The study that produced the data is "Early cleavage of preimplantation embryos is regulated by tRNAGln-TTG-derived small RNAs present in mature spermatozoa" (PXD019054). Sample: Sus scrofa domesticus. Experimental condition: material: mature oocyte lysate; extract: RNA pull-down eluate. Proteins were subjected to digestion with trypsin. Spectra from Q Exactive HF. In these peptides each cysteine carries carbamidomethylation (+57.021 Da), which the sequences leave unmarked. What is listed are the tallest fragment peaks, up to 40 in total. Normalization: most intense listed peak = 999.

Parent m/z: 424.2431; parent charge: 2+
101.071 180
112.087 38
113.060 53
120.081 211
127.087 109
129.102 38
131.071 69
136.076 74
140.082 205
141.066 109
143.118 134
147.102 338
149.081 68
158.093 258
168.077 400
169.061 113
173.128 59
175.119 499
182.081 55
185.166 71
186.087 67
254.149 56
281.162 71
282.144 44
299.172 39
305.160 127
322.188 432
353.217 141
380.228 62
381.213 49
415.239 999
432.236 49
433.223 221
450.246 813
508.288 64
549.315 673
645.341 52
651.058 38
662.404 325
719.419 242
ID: QGLVQFR (very high)
Modified residues: none | Calculated monoisotopic mass: 846.4712 Da | Precursor mass error: +0.5 ppm | Matched intensity: 78% | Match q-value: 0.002 | Protein: Zona pellucida sperm-binding protein 2 (ZP2, P42099) | Organism: Sus scrofa | Neutral mass: 846.472 Da | Specificity: one end was not made by the enzyme
Identified fragments:
y1 175.119
y2 322.188
y3 450.246
y4 549.315
y5 662.404
y6 719.419
b2 186.087
b3 299.172
y2-NH3 305.160
y3-H2O 432.236
y3-NH3 433.223
b2-H2O 168.077
b2-NH3 169.061
b3-H2O 281.162
b3-NH3 282.144
b4-H2O 380.228
b4-NH3 381.213
b5-H2O 508.288
a1 101.071
a2 158.093
precursor-H2O^2 415.239
imm. R-NH3 112.087
imm. F 120.081